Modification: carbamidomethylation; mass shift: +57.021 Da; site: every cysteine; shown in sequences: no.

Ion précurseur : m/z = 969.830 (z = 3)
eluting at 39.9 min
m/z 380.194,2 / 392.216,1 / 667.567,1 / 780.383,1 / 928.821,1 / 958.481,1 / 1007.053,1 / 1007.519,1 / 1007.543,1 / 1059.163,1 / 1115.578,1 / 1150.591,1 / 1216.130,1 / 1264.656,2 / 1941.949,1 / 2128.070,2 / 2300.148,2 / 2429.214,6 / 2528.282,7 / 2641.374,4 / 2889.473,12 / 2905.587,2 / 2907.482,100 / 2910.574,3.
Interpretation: EHLVEATN(+0.98)TEVKVYRVGDEFVVSSAK
Estimated probability: 25%
Not ruled out: other, probability 75%
Measured neutral mass: 2906.468 Da
Assigned peaks:
380.194  b3
392.216  y4
780.383  b7
1007.053  y18++
1150.591  y21++
1264.656  y23++
2128.070  y19
2300.148  y21
2429.214  y22
2528.282  y23
2641.374  y24
2907.482  parent

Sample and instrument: Species: Chryseobacterium nematophagum. Conditions of this sample: material: culture supernatant (secreted proteins); genotype: wild type; time: overnight culture; extract: TCA precipitation. The proteins had been digested by trypsin. Instrument for these spectra: timsTOF HT.